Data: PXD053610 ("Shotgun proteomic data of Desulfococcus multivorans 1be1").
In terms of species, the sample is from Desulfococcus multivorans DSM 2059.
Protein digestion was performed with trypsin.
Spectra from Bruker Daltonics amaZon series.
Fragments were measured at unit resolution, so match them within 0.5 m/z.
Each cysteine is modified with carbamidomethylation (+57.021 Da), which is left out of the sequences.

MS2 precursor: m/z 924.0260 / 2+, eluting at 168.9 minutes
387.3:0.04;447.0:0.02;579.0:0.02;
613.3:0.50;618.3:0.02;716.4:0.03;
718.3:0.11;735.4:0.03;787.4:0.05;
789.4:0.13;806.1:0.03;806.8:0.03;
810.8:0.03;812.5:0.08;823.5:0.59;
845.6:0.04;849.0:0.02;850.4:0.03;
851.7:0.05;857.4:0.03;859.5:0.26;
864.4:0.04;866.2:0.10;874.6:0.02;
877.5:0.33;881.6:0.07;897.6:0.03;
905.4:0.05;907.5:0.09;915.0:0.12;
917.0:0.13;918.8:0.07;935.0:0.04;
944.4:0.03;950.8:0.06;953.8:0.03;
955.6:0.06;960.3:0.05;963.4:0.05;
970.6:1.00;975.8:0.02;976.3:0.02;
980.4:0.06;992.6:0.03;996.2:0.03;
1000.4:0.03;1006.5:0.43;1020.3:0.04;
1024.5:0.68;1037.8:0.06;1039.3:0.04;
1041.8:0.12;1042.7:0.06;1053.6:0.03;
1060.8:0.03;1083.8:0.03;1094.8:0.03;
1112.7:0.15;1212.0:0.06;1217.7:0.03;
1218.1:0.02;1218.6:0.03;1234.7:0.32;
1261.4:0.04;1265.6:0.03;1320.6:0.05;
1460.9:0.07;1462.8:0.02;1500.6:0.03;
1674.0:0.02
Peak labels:
mz,ion
387.3,y(3)
613.3,y(5)
618.3,b(6)-18
716.4,y(13)^2
718.3,b(7)-17
735.4,b(7)
789.4,b(8)-17
823.5,y(7)
859.5,b(9)-18
877.5,b(9)
915.0,parent-18^2
970.6,y(8)
1006.5,b(10)-18
1024.5,b(10)
1041.8,y(9)
1042.7,y(9) isotope
1094.8,y(10)-18
1112.7,y(10)
1217.7,b(12)-17
1234.7,b(12)
1460.9,b(14)
Sequences that fit: {"SNTLGYVAAFPIPEVIR": "99%"}
PTMs: none
Chemical formula: C86H135N21O24
Mass error: +20.9 ppm
Matched intensity: 71%
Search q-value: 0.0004
Taxon: Desulfococcus multivorans